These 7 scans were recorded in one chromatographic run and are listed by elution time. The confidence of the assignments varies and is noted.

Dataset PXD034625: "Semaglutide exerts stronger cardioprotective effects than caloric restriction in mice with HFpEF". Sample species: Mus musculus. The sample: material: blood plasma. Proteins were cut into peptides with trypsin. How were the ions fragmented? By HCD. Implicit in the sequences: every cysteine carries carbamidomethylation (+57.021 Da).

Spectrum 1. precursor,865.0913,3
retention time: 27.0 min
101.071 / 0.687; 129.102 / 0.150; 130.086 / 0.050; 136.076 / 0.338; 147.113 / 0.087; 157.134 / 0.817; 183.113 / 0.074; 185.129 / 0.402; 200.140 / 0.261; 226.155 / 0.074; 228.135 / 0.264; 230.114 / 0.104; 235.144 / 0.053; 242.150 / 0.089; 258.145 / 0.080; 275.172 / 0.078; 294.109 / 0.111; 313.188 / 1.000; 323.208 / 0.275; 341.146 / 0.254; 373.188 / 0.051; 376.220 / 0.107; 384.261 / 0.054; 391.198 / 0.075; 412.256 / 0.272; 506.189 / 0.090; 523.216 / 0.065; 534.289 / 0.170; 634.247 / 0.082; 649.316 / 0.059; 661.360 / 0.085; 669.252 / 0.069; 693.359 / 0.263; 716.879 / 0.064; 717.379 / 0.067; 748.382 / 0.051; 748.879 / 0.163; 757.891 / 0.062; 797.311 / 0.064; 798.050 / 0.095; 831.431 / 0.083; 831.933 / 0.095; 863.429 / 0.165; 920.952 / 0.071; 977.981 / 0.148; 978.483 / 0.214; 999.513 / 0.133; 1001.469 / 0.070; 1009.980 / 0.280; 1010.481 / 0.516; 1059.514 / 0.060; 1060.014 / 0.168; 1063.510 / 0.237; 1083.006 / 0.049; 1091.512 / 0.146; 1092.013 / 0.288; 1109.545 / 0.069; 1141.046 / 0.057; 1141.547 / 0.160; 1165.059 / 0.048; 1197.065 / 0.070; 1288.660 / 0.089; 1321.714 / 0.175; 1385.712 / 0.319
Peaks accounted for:
147.113  y1 +K
275.172  y2 +Q
376.220  y3 +T
534.289  y5 +SA
649.316  y6 +D
1063.510  y10
1288.660  y12 +PK
1385.712  y13 +P
693.359  y13++
1009.980  y18++
1091.512  y19++ +Y
1141.046  y20++ +V
185.129  b2 +AI
313.188  b3 +Q
412.256  b4 +V
129.102  y1-H2O
130.086  y1-NH3
258.145  y2-NH3
373.188  y7-NH3++
748.382  y14-H2O++
748.879  y14-NH3++
1001.469  y18-NH3++
1083.006  y19-NH3++
157.134  a2
384.261  a4
200.140  internal-QV-CO
226.155  internal-PK
228.135  internal-QV
230.114  internal-TQ
242.150  internal-IQ
323.208  internal-PPK
341.146  internal-DQP
391.198  internal-QVY
506.189  internal-YNP[Oxidation]D
101.071  Imm-Q
136.076  Imm-Y
1010.481  y18++ 13C
1092.013  y19++ 13C
Matches:
  AIQVYYNP[Oxidation]DQPPKP[Oxidation]GMIDSATQK (confidence 20%)
  AIQVYYNP[Oxidation]DQPPKPGM[Oxidation]IDSATQK (confidence 15%)
The doubt is over which residue is modified.

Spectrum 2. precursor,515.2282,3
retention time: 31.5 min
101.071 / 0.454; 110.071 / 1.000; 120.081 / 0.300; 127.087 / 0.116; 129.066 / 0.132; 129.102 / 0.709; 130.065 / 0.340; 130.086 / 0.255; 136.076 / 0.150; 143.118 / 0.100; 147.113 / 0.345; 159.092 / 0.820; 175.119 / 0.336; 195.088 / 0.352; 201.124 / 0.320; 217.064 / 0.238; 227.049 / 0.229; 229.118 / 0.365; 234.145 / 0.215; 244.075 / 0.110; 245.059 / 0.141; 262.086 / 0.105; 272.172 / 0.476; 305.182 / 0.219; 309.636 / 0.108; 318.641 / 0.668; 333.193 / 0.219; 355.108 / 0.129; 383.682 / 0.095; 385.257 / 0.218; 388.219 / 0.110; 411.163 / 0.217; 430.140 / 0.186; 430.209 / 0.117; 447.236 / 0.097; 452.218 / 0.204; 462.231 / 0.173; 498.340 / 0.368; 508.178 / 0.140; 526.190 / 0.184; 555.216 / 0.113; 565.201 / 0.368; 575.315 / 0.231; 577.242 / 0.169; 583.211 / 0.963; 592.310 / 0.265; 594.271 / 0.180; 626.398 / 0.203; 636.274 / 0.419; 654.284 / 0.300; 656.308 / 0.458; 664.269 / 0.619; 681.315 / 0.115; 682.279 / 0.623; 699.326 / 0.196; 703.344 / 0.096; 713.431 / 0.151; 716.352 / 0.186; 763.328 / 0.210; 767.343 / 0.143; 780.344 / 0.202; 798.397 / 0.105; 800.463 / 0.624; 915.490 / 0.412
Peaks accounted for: none made
Matches: no reliable match

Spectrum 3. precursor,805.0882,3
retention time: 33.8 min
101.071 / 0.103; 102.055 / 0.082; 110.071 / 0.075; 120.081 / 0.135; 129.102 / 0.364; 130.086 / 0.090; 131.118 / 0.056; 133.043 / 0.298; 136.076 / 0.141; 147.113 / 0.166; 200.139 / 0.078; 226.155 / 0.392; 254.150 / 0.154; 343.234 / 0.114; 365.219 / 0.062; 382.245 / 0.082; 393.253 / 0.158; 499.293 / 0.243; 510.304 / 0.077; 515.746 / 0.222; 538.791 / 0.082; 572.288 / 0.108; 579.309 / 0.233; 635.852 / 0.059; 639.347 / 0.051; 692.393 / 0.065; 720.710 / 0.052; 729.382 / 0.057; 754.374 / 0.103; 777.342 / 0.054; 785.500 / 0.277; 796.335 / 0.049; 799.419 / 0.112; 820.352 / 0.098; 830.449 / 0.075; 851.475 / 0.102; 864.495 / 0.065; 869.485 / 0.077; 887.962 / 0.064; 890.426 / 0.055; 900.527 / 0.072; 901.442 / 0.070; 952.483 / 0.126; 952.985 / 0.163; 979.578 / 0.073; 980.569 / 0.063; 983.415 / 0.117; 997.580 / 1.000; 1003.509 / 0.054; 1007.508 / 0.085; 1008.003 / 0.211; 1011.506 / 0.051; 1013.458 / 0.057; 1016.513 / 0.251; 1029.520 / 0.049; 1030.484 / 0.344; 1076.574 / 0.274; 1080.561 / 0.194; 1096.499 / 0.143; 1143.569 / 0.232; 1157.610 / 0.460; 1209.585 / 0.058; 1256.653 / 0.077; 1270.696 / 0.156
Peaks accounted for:
147.113  y1 +K
343.234  y3 +PV
785.500  y7
393.253  y7++
900.527  y8 +D
997.580  y9 +P
499.293  y9++
1157.610  y10 +C
579.309  y10++
1270.696  y11 +L
635.852  y11++
692.393  y12++ +L
830.449  y14++ +FE
887.962  y15++ +D
952.483  y16++ +E
1016.513  y17++ +Q
1080.561  y18++ +K
720.710  y18+++
254.150  b2 +[Delta:H(2)C(2)]-NL
382.245  b3 +K
510.304  b4 +Q
639.347  b5 +E
754.374  b6 +D
901.442  b7 +F
1030.484  b8 +E
515.746  b8++
1143.569  b9 +L
572.288  b9++
1256.653  b10 +L
129.102  y1-H2O
130.086  y1-NH3
979.578  y9-H2O
1007.508  y17-H2O++
1008.003  y17-NH3++
365.219  b3-NH3
1013.458  b8-NH3
226.155  a2
799.419  precursor-NH3+++
101.071  Imm-Q
102.055  Imm-E
120.081  Imm-F
133.043  Imm-C(cam)
952.985  y16++ 13C
Matches:
  [Delta:H(2)C(2)]-NLKQEDFELLCPDGTRKPVK (confidence 80%)

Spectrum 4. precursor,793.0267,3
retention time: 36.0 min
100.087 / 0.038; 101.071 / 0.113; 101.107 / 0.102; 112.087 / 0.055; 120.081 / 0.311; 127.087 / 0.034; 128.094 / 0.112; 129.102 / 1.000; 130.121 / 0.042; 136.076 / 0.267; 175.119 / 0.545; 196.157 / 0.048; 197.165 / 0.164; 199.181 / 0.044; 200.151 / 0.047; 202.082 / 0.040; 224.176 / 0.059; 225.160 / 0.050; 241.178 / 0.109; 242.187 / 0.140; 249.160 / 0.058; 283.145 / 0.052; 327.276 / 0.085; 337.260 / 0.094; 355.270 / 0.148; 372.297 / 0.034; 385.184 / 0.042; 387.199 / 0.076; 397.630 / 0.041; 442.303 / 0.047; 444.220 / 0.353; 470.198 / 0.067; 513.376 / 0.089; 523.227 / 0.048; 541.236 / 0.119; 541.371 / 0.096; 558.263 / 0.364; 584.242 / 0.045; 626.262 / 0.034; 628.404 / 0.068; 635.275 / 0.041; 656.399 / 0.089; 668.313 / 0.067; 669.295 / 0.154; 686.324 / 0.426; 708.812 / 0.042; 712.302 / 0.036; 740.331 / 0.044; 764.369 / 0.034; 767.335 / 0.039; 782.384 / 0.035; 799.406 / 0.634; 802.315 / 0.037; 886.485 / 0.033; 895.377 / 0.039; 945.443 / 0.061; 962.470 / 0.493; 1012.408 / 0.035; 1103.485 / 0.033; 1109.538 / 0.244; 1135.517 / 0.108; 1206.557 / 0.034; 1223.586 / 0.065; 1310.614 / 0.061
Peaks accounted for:
175.119  y1 +R
387.199  y3 +PD
444.220  y4 +G
558.263  y5 +N
686.324  y6 +Q
799.406  y7 +L
962.470  y8 +Y
1109.538  y9 +F
1223.586  y10 +N
1310.614  y11 +S
242.187  b2 +KL
355.270  b3 +I
442.303  b4 +S
541.371  b5 +V
656.399  b6 +D
541.236  y5-NH3
668.313  y6-H2O
669.295  y6-NH3
782.384  y7-NH3
945.443  y8-NH3
1206.557  y10-NH3
224.176  b2-H2O
225.160  b2-NH3
337.260  b3-H2O
626.262  b11-NH3++
101.107  a1
327.276  a3
513.376  a5
628.404  a6
202.082  internal-SN
101.071  Imm-Q
112.087  Imm-R-NH3
120.081  Imm-F
136.076  Imm-Y
Matches:
  KLISVDTEQSNFYLQNGPDR with an iron(III) ion in place of three protons (+52.911 Da) (unlocalised) (confidence 90%)

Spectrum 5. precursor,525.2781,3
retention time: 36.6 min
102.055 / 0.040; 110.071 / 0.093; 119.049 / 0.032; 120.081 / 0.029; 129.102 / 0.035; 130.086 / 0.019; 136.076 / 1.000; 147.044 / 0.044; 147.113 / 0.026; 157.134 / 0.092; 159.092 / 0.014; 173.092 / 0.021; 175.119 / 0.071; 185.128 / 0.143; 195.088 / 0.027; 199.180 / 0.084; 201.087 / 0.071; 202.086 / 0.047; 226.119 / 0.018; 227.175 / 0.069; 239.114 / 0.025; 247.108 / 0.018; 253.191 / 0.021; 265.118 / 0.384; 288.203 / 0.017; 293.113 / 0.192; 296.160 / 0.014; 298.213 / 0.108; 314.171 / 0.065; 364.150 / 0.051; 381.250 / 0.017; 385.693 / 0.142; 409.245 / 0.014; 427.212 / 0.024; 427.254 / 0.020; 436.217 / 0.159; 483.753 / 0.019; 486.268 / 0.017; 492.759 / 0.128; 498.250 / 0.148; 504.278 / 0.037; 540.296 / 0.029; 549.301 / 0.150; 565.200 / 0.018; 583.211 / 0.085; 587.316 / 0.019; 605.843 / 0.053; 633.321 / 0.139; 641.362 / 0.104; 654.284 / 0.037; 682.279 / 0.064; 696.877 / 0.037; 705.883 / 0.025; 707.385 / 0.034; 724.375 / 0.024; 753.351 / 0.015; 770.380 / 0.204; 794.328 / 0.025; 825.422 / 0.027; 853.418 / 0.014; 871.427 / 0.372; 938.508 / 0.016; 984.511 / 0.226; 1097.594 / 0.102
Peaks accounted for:
175.119  y1 +R
288.203  y2 +I
504.278  y4 +TS[Formyl]
633.321  y5 +E
770.380  y6 +H
385.693  y6++
871.427  y7 +T
436.217  y7++
984.511  y8 +L
492.759  y8++
1097.594  y9 +L
549.301  y9++
605.843  y10++ +L
641.362  y11++ +A
705.883  y12++ +E
293.113  b2 +YE
364.150  b3 +A
486.268  y4-H2O
753.351  y6-NH3
853.418  y7-H2O
427.212  y7-H2O++
483.753  y8-H2O++
540.296  y9-H2O++
696.877  y12-H2O++
265.118  a2
157.134  internal-AL-CO
173.092  internal-EA-CO
185.128  internal-AL
199.180  internal-LL-CO
201.087  internal-EA
227.175  internal-LL
239.114  internal-TH
296.160  internal-EAL-H2O
298.213  internal-ALL
314.171  internal-EAL
427.254  internal-EALL
102.055  Imm-E
110.071  Imm-H
136.076  Imm-Y
Matches:
  YEALLLTHETS[Formyl]IR (confidence 55%)
  YEALLLTHET[Formyl]SIR (confidence 35%)
The doubt is over which residue is modified.

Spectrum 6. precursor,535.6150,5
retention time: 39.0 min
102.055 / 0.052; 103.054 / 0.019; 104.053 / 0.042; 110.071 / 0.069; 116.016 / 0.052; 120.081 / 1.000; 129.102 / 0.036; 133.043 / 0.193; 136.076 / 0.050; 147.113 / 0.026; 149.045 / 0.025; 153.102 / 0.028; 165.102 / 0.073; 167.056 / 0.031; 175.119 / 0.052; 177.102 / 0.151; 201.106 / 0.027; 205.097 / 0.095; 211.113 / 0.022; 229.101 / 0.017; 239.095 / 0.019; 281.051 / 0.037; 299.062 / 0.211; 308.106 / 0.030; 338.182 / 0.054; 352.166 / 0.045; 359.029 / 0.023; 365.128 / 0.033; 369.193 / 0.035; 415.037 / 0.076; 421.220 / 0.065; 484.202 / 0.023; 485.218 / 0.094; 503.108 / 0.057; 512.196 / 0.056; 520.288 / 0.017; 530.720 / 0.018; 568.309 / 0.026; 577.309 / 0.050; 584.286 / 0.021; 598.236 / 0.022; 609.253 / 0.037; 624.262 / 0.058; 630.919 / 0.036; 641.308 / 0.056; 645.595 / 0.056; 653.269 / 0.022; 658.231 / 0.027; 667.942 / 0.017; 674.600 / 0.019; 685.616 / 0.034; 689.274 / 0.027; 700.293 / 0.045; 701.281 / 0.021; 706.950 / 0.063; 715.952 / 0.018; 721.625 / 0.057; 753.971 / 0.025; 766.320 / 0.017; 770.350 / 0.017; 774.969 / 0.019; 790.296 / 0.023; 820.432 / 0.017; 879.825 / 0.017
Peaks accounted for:
175.119  y1 +R
338.182  y2 +Y
485.218  y3 +M[Oxidation]
584.286  y4 +V
641.308  y5 +G
770.350  y6 +E
598.236  y14+++
645.595  y16+++ +AA
689.274  y17+++ +M
721.625  y18+++ +P
774.969  y19+++ +C
205.097  b2 +FG
352.166  b3 +F
512.196  b4 +C
609.253  b5 +P
658.231  b11++
421.220  y3-CH4SO
520.288  y4-CH4SO
577.309  y5-CH4SO
177.102  a2
484.202  a4
201.106  internal-PM-CO
229.101  internal-PM
308.106  internal-FC
365.128  internal-GFC
102.055  Imm-E
104.053  Imm-M
110.071  Imm-H
120.081  Imm-F
133.043  Imm-C(cam)
136.076  Imm-Y
Matches:
  FGFCPMAAHEEICTTNEGVM[Oxidation]YR and a calcium ion in place of two protons (+37.947 Da), position not fixed by the fragments (confidence 90%)

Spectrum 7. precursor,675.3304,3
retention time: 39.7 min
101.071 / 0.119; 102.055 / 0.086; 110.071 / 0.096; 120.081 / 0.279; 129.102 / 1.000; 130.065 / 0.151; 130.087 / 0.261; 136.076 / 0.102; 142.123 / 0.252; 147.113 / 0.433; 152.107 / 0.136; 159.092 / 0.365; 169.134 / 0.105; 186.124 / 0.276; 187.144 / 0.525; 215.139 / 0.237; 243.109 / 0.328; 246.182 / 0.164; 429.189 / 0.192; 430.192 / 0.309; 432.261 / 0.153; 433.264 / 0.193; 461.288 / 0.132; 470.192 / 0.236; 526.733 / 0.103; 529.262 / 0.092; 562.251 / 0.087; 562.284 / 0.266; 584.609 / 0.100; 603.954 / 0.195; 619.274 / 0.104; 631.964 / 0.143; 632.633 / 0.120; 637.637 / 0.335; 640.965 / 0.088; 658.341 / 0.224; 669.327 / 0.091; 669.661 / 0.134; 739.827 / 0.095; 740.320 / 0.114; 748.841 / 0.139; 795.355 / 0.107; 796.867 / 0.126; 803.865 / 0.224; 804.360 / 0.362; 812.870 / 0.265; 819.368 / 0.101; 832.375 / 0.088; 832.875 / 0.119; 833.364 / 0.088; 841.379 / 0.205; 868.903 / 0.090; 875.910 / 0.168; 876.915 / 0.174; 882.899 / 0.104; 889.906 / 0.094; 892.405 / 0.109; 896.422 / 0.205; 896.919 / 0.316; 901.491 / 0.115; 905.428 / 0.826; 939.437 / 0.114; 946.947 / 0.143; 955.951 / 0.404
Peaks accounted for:
147.113  y1 +K
246.182  y2 +V
432.261  y3 +W
901.491  y7
748.841  y12++
812.870  y13++ +Q
876.915  y14++ +K
905.428  y15++ +G
603.954  y15+++
955.951  y16++ +T
637.637  y16+++
215.139  b2 +LT
470.192  b8++
526.733  b9++ +L
562.251  b10++ +A
619.274  b11++ +N
796.867  b14++ +INQ
889.906  b15++ +W
939.437  b16++ +V
129.102  y1-H2O
130.087  y1-NH3
739.827  y12-H2O++
740.320  y12-NH3++
803.865  y13-H2O++
804.360  y13-NH3++
896.422  y15-H2O++
896.919  y15-NH3++
946.947  y16-H2O++
187.144  a2
669.327  precursor-H2O+++
669.661  precursor-NH3+++
186.124  internal-GK
243.109  internal-NQ
429.189  internal-NQW
101.071  Imm-Q
102.055  Imm-E
159.092  Imm-W
Matches:
  LTGKQEEDLANINQWVK with a calcium ion in place of two protons (+37.947 Da); the site is not settled (confidence 90%)